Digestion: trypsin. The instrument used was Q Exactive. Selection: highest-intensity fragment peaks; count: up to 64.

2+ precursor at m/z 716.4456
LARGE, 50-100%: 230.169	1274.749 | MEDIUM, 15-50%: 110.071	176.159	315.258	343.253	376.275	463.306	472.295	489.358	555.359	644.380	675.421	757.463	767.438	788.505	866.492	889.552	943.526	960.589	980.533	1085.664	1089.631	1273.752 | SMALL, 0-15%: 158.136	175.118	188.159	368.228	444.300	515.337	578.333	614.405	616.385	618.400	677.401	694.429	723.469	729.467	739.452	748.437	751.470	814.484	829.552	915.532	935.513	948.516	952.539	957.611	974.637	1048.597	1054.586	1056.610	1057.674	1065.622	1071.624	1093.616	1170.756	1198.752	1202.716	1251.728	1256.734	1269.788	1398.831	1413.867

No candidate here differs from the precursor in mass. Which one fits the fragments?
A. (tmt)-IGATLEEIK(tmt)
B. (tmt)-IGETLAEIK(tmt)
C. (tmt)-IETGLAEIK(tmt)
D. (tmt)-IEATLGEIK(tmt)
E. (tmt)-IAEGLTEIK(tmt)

Answer: D
Matched b and y fragment ions: 8 for A, 8 for B, 10 for C, 15 for D and 9 for E.

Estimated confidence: 99%
Peak labels:
m/z 230.169: whole tag
m/z 376.275: y1
m/z 472.295: b2
m/z 343.253: b1
m/z 675.421: y4
m/z 943.526: b7
m/z 489.358: y2
m/z 315.258: a1
m/z 1089.631: y8
m/z 644.380: b4
m/z 960.589: y7
m/z 788.505: y5
m/z 889.552: y6
m/z 757.463: b5
m/z 1056.610: b8
m/z 814.484: b6
m/z 444.300: a2
m/z 618.400: y3
m/z 739.452: b5-H2O
m/z 915.532: a7
m/z 1071.624: y8-H2O
m/z 729.467: a5
m/z 515.337: a3
m/z 616.385: a4